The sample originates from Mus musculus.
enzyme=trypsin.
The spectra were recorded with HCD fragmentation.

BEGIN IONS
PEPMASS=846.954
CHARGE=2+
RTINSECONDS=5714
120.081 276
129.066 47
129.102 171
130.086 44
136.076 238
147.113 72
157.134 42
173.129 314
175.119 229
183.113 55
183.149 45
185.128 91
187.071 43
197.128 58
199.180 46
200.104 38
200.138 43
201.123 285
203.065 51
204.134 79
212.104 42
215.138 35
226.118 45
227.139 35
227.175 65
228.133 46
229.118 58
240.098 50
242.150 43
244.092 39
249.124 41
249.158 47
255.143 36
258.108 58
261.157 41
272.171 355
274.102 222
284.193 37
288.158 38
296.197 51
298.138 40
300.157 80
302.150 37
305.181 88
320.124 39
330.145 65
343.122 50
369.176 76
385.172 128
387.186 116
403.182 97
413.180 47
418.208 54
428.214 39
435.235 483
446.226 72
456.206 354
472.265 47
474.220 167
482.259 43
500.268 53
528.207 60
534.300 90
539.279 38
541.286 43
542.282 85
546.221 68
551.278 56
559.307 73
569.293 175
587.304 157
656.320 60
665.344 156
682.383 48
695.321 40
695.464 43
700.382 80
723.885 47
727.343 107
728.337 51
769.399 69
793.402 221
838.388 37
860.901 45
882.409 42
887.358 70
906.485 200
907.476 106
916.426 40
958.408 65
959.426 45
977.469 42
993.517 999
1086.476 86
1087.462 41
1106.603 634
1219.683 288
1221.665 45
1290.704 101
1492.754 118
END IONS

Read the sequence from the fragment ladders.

Precursor at m/z 846.954 and 2+, hence neutral mass 1691.893 Da.

y series read C-terminus first; origin at water plus a proton (19.018):
y1 175.119: +156.101 = R
y2 272.171: +97.052 = P
y3 435.235: +163.064 = Y
y4 534.300: +99.065 = V
y5 665.344: +131.044 = M
y6 793.402: +128.058 = Q
y7 906.485: +113.083 = L/I
y8 993.517: +87.032 = S
y9 1106.603: +113.086 = L/I
y10 1219.683: +113.080 = L/I
Intact peptide (MH+) less the final y ion: 473.22 = a gap that this step does not resolve

b ladder from the N-terminus, baseline proton = 1.007:
b2 201.123: +200.116 = a gap, perhaps L/I + S, or T + V
b3 288.158: +87.035 = S
b4 403.182: +115.024 = D
b5 474.220: +71.038 = A
b6 587.304: +113.084 = L/I
b7 700.382: +113.078 = L/I

Sequence with mass gaps: {200.116}SDALLSLQMVYPR. Any L could be I.

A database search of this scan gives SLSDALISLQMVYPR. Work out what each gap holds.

Gap 200.116 -> SL (200.116)
The peptide's calculated mass is 1691.892 Da.

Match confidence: confident, 99%
Assignments: y1 = 175.119; y2 = 272.171; y3 = 435.235; y4 = 534.300; y5 = 665.344; y6 = 793.402; y7 = 906.485; y8 = 993.517; y9 = 1106.603; y10 = 1219.683; b2 = 201.123; b3 = 288.158; b4 = 403.182; b5 = 474.220; b6 = 587.304; b7 = 700.382; y2-NH3 = 255.143; y3-NH3 = 418.208; b2-H2O = 183.113; b4-H2O = 385.172; b5-H2O = 456.206; b6-H2O = 569.293; b7-H2O = 682.383; a2 = 173.129; a5 = 446.226; a6 = 559.307; int. AL-CO = 157.134; int. AL = 185.128; int. DA = 187.071; int. LI-CO = 199.180; int. SD = 203.065; int. LI = 227.175; int. LQ = 242.150; int. SDA = 274.102; int. DAL = 300.157; int. LSDA = 387.186; immonium Y = 136.076